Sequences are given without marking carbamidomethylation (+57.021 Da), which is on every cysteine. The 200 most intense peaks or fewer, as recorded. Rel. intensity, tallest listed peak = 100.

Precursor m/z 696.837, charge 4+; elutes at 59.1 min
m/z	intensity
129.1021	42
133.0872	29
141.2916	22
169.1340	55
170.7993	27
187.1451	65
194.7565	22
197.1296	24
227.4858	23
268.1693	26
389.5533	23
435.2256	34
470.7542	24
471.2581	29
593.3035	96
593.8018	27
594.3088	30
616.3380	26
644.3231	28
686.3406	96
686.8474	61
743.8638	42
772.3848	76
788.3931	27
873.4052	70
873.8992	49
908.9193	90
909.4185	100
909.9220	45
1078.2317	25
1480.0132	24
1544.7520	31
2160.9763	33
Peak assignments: 470.75 y8(2+), 593.30 y11(2+), 686.34 y12(2+), 743.86 y13(2+), 873.41 y16(2+), 908.92 y17(2+), 644.32 b5, 772.38 b6, 435.23 b7(2+), 169.13 internal-PV-CO, 197.13 internal-PV, 268.17 internal-PVA, 593.80 y11(2+) 13C, 594.31 y11(2+) 13C2, 686.85 y12(2+) 13C, 873.90 y16(2+) 13C, 909.42 y17(2+) 13C, 909.92 y17(2+) 13C2
Plausible peptides:
1) LMVHYQPVAGSDDWGSTPTEQGRPR (90%)
Chemical formula: C120H182N36O39S; Share of listed intensity explained: 68%; Backbone bonds with an ion: 9 of 24; Protein: Triacylglycerol hydrolase DDHD2 (DDHD2, O94830); Protein's organism: Homo sapiens; Precursor neutral mass: 2783.319 Da

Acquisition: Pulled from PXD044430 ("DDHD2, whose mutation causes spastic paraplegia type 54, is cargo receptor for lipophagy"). Organism of origin: Homo sapiens. Experimental condition: strain: 293T; material: cell lysate; genotype: FLAG-DDHD2 overexpression; treatment: oleic acid; extract: anti-FLAG immunoprecipitation. Enzyme used for proteolysis: trypsin. Run on Orbitrap Fusion Lumos, fragmented with HCD.